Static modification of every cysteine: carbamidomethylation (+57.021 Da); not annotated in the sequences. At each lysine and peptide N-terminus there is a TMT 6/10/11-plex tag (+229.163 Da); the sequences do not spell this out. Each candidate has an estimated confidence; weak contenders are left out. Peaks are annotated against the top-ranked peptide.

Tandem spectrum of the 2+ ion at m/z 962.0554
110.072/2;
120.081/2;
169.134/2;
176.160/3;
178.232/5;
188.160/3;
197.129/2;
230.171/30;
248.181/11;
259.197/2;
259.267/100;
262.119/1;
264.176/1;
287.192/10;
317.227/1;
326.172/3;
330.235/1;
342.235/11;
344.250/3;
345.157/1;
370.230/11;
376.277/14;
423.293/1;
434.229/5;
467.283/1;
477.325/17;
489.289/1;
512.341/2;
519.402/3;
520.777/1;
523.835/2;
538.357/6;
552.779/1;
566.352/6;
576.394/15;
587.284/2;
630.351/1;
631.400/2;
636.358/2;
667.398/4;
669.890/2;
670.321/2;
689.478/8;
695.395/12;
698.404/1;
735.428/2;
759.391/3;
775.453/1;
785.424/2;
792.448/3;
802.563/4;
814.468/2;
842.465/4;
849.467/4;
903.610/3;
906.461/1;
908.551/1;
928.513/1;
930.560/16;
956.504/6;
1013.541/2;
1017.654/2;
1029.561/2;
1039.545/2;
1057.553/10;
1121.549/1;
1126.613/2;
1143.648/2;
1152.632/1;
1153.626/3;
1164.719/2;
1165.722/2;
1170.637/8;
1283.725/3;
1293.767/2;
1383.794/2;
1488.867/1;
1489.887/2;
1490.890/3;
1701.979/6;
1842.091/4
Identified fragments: 376.277 y1 +K | 477.325 y2 +T | 576.394 y3 +V | 689.478 y4 +I | 802.563 y5 +L | 903.610 y6 +T | 1017.654 y7 +N | 1164.719 y8 +F | 1293.767 y9 +E | 1489.887 y11 +PV | 287.192 b1 +G | 434.229 b2 +M(ox) | 630.351 b4 +PV | 759.391 b5 +E | 906.461 b6 +F | 1121.549 b8 +NT | 370.230 b2-CH4SO | 467.283 b3-CH4SO | 566.352 b4-CH4SO | 695.395 b5-CH4SO | 842.465 b6-CH4SO | 956.504 b7-CH4SO | 1057.553 b8-CH4SO | 1170.637 b9-CH4SO | 1283.725 b10-CH4SO | 259.197 a1 | 326.172 PVE internal | 587.284 PVEFN internal | 120.081 imm(F) | 230.171 cleaved tag | 1165.722 y8 isotope | 1490.890 y11 isotope
Proposed sequence: GM(ox)PVEFNTLIVTK [very high]
Mods: oxidation on M2; Theoretical neutral mass: 1922.0953 Da; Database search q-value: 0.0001; From protein: Uncharacterized protein YtmB (ytmB, O34365); Protein positions: 2-14; Neutral mass: 1922.096 Da

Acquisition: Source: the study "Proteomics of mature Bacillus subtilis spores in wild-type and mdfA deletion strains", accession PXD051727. The material is from Bacillus subtilis PY79. Sample conditions: strain: PY79; material: mature spores; extract: high pH reversed-phase peptide fraction; fraction: 6. Proteins were cut into peptides with trypsin. Analysis was carried out on Orbitrap Fusion.